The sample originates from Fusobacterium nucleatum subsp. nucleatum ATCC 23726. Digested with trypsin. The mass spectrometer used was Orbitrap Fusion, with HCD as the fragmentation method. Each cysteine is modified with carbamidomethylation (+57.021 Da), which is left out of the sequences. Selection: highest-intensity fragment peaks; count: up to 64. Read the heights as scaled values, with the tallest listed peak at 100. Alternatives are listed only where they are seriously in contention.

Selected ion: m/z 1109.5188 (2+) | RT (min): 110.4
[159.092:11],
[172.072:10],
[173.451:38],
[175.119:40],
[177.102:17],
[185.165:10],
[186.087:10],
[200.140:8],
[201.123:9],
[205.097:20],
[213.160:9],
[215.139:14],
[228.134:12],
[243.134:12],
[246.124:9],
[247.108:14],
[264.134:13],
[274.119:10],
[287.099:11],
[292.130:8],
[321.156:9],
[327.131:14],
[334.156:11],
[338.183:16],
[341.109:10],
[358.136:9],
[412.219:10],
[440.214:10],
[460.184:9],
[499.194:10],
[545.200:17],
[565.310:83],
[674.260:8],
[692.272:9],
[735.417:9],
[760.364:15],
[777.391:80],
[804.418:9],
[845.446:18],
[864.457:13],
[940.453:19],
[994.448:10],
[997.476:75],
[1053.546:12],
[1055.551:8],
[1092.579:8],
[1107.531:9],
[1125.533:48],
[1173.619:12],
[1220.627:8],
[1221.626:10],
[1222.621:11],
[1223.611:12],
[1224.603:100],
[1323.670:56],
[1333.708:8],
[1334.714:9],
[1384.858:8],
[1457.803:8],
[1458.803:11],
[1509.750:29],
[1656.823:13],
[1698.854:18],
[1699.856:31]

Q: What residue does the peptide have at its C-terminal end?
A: R, arginine.

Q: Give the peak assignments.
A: 159.09 imm W, 172.07 int NG, 175.12 y1, 177.10 a2, 186.09 int AN, 200.14 int VQ-CO, 205.10 b2, 228.13 int VQ, 287.10 int NGD, 321.16 y2-NH3, 327.13 int PDN, 334.16 int FW, 338.18 y2, 358.14 int ANGD, 440.21 int PDNI, 545.20 b6-NH3, 565.31 y4, 692.27 b7-NH3, 760.36 y6-NH3, 777.39 y6, 940.45 y7, 994.45 b9, 997.48 y8, 1107.53 y9-H2O, 1125.53 y9, 1224.60 y10, 1323.67 y11, 1509.75 y12, 1656.82 y13

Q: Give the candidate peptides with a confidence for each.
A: GFANGDFWVVQGYPDNIYR, 99%

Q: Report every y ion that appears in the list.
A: y1, y2, y4, y6, y7, y8, y9, y10, y11, y12 and y13.